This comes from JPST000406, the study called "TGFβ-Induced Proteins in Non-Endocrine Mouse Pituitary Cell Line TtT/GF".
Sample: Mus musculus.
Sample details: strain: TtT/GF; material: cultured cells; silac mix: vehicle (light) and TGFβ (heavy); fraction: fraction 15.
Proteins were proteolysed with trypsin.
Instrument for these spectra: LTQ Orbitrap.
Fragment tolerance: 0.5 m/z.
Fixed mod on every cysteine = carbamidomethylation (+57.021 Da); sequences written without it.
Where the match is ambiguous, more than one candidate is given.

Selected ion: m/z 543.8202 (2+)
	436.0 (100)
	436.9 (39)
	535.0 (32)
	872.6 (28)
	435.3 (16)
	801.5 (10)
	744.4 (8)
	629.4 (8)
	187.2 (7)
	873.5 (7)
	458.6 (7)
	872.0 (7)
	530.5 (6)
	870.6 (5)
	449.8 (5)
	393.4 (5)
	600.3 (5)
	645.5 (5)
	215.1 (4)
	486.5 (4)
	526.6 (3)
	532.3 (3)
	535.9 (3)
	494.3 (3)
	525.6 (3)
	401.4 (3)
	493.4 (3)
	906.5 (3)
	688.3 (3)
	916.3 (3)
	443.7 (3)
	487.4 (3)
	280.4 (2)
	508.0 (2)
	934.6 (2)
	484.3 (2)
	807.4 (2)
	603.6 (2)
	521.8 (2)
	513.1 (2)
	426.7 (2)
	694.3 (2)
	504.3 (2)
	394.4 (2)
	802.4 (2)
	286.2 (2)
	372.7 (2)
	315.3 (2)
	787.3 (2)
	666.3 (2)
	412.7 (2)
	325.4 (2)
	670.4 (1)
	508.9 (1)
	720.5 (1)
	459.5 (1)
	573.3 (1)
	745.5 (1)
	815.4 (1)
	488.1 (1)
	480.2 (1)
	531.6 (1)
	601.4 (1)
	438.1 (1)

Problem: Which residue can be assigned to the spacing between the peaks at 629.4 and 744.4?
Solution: The distance between the peaks is 115.0, which fits the residue mass of aspartate (D), 115.0.

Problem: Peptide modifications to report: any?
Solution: Yes. The peptide carries the following: a heavy SILAC label on R10.

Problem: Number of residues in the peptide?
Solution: 10 residues in total.

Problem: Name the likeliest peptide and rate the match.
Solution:
1. TLAGDVHIVR[+6.0201] 0.99

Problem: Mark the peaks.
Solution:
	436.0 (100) ?
	436.9 (39) ?
	535.0 (32) precursor-H2O 2+
	872.6 (28) y8
	435.3 (16) ?
	801.5 (10) y7
	744.4 (8) y6
	629.4 (8) y5
	187.2 (7) a2
	873.5 (7) y8 M+1
	458.6 (7) ?
	872.0 (7) ?
	530.5 (6) y4
	870.6 (5) ?
	449.8 (5) ?
	393.4 (5) y3
	600.3 (5) ?
	645.5 (5) ?
	215.1 (4) b2
	486.5 (4) ?
	526.6 (3) ?
	532.3 (3) ?
	535.9 (3) ?
	494.3 (3) ?
	525.6 (3) ?
	401.4 (3) y7 2+
	493.4 (3) y9 2+
	906.5 (3) b9
	688.3 (3) ?
	916.3 (3) ?
	443.7 (3) ?
	487.4 (3) ?
	280.4 (2) y2
	508.0 (2) ?
	934.6 (2) ?
	484.3 (2) ?
	807.4 (2) b8
	603.6 (2) ?
	521.8 (2) ?
	513.1 (2) ?
	426.7 (2) ?
	694.3 (2) ?
	504.3 (2) ?
	394.4 (2) ?
	802.4 (2) y7 M+1
	286.2 (2) ?
	372.7 (2) ?
	315.3 (2) ?
	787.3 (2) ?
	666.3 (2) ?
	412.7 (2) ?
	325.4 (2) ?
	670.4 (1) ?
	508.9 (1) ?
	720.5 (1) ?
	459.5 (1) ?
	573.3 (1) ?
	745.5 (1) y6 M+1
	815.4 (1) ?
	488.1 (1) ?
	480.2 (1) ?
	531.6 (1) y4 M+1
	601.4 (1) ?
	438.1 (1) ?